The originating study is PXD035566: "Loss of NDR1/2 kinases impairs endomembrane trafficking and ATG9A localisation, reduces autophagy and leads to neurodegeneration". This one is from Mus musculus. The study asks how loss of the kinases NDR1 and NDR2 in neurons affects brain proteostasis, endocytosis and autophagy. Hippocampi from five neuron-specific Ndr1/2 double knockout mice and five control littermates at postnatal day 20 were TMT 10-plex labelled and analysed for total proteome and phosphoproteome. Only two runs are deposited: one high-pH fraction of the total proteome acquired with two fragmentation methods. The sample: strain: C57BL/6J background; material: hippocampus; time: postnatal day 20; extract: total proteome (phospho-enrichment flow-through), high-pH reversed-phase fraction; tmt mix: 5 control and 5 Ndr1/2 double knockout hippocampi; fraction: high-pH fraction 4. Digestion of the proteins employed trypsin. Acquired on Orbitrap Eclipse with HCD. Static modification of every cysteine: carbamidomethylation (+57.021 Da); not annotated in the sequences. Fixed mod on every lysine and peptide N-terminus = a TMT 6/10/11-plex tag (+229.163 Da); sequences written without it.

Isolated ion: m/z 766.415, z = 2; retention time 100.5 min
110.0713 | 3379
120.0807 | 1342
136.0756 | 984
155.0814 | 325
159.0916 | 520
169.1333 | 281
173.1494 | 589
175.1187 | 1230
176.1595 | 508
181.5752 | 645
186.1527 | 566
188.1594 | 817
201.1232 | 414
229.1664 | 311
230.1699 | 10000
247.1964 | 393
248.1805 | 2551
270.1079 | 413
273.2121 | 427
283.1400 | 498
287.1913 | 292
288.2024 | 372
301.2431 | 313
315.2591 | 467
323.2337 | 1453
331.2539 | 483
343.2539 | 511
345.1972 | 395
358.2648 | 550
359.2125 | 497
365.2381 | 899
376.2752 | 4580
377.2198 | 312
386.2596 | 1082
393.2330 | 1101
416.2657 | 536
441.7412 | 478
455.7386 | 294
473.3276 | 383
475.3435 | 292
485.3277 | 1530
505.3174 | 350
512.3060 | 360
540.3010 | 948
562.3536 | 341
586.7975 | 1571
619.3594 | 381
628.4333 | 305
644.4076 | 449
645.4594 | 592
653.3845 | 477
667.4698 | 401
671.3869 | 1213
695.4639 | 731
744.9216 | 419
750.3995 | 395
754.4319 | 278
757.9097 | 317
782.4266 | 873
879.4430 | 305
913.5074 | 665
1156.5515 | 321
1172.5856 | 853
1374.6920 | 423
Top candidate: YFLEMQDK [very strong, 99%]
Modifications: only the fixed ones | Elemental formula: C65[13C]8H112N12[15N]2O19S | Explained intensity: 43% | Protein match: Microtubule-associated serine/threonine-protein kinase 3 (Mast3, Q3U214) | Residues: 260-267
Matched peaks:
120.0807: imm F
136.0756: imm Y
230.1699: whole tag
358.2648: y1-18
365.2381: a1
376.2752: y1
393.2330: b1
512.3060: a2
540.3010: b2
619.3594: y3
653.3845: b3
750.3995: y4
754.4319: a4
782.4266: b4
879.4430: y5
1156.5515: b7